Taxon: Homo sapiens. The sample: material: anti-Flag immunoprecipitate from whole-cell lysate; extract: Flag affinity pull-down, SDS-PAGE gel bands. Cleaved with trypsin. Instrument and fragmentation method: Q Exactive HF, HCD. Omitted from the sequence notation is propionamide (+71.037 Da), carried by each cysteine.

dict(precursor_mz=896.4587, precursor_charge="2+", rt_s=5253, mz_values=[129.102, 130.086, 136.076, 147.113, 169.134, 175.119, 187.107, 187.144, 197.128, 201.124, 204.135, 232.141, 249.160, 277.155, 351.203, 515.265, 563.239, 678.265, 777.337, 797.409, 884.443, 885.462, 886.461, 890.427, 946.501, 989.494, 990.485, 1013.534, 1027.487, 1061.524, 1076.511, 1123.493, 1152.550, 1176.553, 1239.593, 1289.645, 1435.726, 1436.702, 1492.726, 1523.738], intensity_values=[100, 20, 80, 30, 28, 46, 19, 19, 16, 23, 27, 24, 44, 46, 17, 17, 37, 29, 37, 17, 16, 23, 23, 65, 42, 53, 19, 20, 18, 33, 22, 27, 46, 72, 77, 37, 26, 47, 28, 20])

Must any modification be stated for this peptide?
No reportable modification.

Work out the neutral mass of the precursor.
The m/z less the proton mass (1.00728), all multiplied by 2, is 1790.903 Da.

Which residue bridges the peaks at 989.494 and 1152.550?
Gap 163.056: tyrosine (Y), residue mass 163.063.

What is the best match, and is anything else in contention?
VSLGPVSYVLVDSEDGR
Certainty: high
Close rivals: nothing close

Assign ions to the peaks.
immonium Y = 136.076 | y11 = 1239.593 | y8 = 890.427 | y9 = 989.494 | y10 = 1152.550 | y1 = 175.119 | y5 = 563.239 | y7 = 777.337 | y6 = 678.265 | y14 = 1492.726 | int(PV-CO) = 169.134 | y13 = 1435.726 | y2 = 232.141 | int(SL) = 201.124 | b2 = 187.107 | int(PV) = 197.128